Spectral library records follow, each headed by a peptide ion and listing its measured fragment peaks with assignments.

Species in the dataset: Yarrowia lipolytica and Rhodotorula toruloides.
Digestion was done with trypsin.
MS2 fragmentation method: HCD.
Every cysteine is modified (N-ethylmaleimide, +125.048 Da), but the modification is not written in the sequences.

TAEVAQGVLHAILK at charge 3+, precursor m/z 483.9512
129.101 <9>(y1-H2O) 145.096 <100>(a2) 147.112 <19>(y1) 159.091 <14> 173.091 <69>(b2) 178.320 <12> 183.112 <28> 200.102 <12>(internal AQ) 201.086 <10>(internal AE) 201.123 <17>(internal EV-CO)
229.117 <9>(internal EV) 254.149 <31> 255.148 <13> 260.195 <14>(y2) 272.175 <38> 302.134 <23>(b3) 337.187 <10> 353.218 <57> 395.183 <10> 403.696 <37>
425.779 <14>(y8²⁺) 467.226 <19> 475.240 <11> 480.802 <18> 481.295 <24>(y9-NH3²⁺) 489.807 <12>(y9²⁺) 504.277 <13> 507.806 <14> 525.326 <78>(y10²⁺) 574.860 <43>(y11²⁺)
581.375 <15>(y5) 630.377 <38>(y12-H2O²⁺) 639.382 <75>(y12²⁺) 667.340 <75> 674.900 <19>(y13²⁺) 694.460 <33>(y6) 780.423 <32> 850.549 <63>(y8) 978.604 <14>(y9) 1049.644 <21>(y10)
How sure: confident, 99%

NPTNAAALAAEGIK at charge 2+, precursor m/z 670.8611
120.080 <12> 129.101 <10>(y1-H2O) 147.112 <23>(y1) 148.218 <11> 178.318 <11> 184.107 <15>(a2) 195.075 <22>(b2-NH3) 212.102 <40>(b2) 216.097 <9>(internal TN) 251.114 <9>
279.098 <10> 287.134 <8>(internal TNA) 295.140 <16>(b3-H2O) 296.124 <9>(b3-NH3) 313.150 <20>(b3) 317.217 <18>(y3) 351.127 <11> 409.182 <11>(b4-H2O) 410.165 <9>(b4-NH3) 422.165 <9>
427.189 <8>(b4) 446.261 <14>(y4) 481.203 <22>(b5-NH3) 498.231 <16>(b5) 517.296 <21>(y5) 552.241 <12>(b6-NH3) 556.307 <12>(y12-H2O²⁺) 569.266 <10>(b6) 588.334 <39>(y6) 613.840 <40>(y13²⁺)
653.342 <15> 653.836 <26> 661.851 <30>(precursor-H2O²⁺) 701.417 <40>(y7) 772.455 <84>(y8) 843.491 <96>(y9) 914.528 <70>(y10) 1028.571 <100>(y11) 1078.527 <9> 1129.615 <43>(y12)
How sure: confident, 99%

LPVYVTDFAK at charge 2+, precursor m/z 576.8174
110.070 <5> 120.080 <6>(immonium F) 129.101 <6>(y1-H2O) 136.074 <25>(immonium Y) 147.112 <5>(y1) 169.132 <23>(internal PV-CO) 175.119 <5> 178.308 <7> 178.327 <14> 183.148 <13>(a2)
192.100 <9> 197.127 <24>(internal PV) 211.143 <18>(b2) 218.150 <4>(y2) 235.142 <6> 237.122 <16> 247.107 <8> 265.118 <10> 310.211 <11>(b3) 360.192 <6>(internal PVY)
365.218 <6>(y3) 376.149 <4> 472.320 <5> 480.244 <4>(y4) 520.276 <100>(y9²⁺) 567.318 <8> 573.372 <10> 574.373 <13> 581.290 <14>(y5) 680.360 <19>(y6)
686.454 <11> 687.461 <15> 757.489 <8> 758.493 <20> 843.425 <83>(y7) 886.536 <13> 887.539 <38> 942.494 <47>(y8) 988.591 <13> 1039.542 <18>(y9)
How sure: confident, 99%